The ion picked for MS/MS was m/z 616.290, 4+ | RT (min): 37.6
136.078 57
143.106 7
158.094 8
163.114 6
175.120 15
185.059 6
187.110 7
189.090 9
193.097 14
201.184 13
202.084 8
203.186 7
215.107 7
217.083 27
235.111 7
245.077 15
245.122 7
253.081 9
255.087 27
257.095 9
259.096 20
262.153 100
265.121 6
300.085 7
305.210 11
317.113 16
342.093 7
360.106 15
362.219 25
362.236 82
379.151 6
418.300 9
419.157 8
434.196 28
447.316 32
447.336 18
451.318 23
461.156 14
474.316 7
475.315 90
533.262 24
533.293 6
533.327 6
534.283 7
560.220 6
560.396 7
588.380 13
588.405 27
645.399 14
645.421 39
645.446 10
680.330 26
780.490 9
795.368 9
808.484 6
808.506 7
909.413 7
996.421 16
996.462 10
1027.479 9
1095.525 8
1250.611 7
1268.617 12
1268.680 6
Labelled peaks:
imm. Y 136.08
y1-NH3 158.09
y1 175.12
y3^2 189.09
int. DE 245.08
y2-NH3 245.12
y2 262.15
intact tag 305.21
b1 362.24
y4 434.20
a2 447.32
b2 475.32
y5 533.26
a3 560.40
b3 588.41
b4 645.42
y6 680.33
a5 780.49
y7 795.37
b5 808.48
y8 909.41
y9 996.42
y10 1095.53
b9-H2O 1250.61
b9 1268.62
Proposed peptide: (itraq8)-GILGYTDEDVVSNDFVGDSR (99%)
PTMs: an iTRAQ 8-plex tag on the N-terminus
Share of listed intensity explained: 61%
Bonds covered: 16 of 19
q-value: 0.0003
Measured neutral mass: 2461.131 Da

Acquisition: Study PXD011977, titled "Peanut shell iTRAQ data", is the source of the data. Sample origin: Arachis hypogaea. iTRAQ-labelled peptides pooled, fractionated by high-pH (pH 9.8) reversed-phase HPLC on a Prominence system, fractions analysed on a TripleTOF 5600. Sample details: run type: fraction series; material: shell; extract: high-pH reversed-phase peptide fraction; itraq channels: mixed treatment conditions. Cleaved with trypsin. Source instrument: TripleTOF 5600.